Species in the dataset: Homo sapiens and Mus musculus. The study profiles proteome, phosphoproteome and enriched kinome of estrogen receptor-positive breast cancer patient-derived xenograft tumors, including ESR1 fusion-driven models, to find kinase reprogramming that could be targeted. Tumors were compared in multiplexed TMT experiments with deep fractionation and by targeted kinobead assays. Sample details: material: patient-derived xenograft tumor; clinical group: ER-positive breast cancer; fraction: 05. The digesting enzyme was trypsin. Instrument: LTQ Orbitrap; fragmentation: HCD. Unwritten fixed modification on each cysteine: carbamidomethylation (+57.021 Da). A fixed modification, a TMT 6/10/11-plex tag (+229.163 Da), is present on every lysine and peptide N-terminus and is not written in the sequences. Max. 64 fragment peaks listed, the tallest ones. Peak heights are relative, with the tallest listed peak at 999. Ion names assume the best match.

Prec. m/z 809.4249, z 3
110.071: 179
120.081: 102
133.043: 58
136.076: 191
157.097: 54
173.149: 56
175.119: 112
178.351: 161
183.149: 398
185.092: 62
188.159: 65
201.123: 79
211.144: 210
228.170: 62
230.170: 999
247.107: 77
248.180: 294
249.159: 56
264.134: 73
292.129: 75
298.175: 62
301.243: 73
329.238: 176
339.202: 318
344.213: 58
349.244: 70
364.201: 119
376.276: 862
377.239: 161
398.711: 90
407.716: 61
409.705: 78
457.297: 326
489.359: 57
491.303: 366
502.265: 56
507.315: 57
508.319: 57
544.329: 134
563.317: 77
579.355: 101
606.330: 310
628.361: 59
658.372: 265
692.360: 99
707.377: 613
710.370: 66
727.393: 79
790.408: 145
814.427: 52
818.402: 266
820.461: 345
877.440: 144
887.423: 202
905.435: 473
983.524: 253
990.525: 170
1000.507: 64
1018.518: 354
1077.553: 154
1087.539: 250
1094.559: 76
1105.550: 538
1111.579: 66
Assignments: 230.170 [intact tag], 376.276 [y(1)+], 707.377 [y(4)+], 1105.550 [b(8)+], 905.435 [b(6)+], 183.149 [int. PI-CO], 491.303 [y(2)+], 1018.518 [b(7)+], 820.461 [y(5)+], 457.297 [b(2)+], 339.202 [int. PIQ], 606.330 [y(3)+], 818.402 [b(5)+], 658.372 [b(4)+], 983.524 [y(6)+], 1087.539 [b(8)-H2O+], 211.144 [int. PI], 887.423 [b(6)-H2O+], 136.076 [Y immonium], 329.238 [b(1)+], 990.525 [a(7)+], 1077.553 [a(8)+], 790.408 [a(5)+], 877.440 [a(6)+], 544.329 [b(3)+], 201.123 [int. SL], 1094.559 [y(7)-NH3+], 292.129 [int. QY], 264.134 [int. QY-CO], 301.243 [a(1)+], 1111.579 [y(7)+], 1000.507 [b(7)-H2O+], 185.092 [int. SP], 298.175 [int. LSP], 133.043 [C(cam) immonium], 502.265 [int. PIQY], 157.097 [int. SP-CO]
Putative peptide: VQSNCSLSPIQYLTDDK
Confidence: high, 99%
Calculated monoisotopic mass: 2425.2565 Da
Precursor mass error: -1.5 ppm
Matched intensity: 79%
Bonds covered: 15 of 16
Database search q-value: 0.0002
Species: Mus musculus
Order not fixed by the main ion series: P9-I10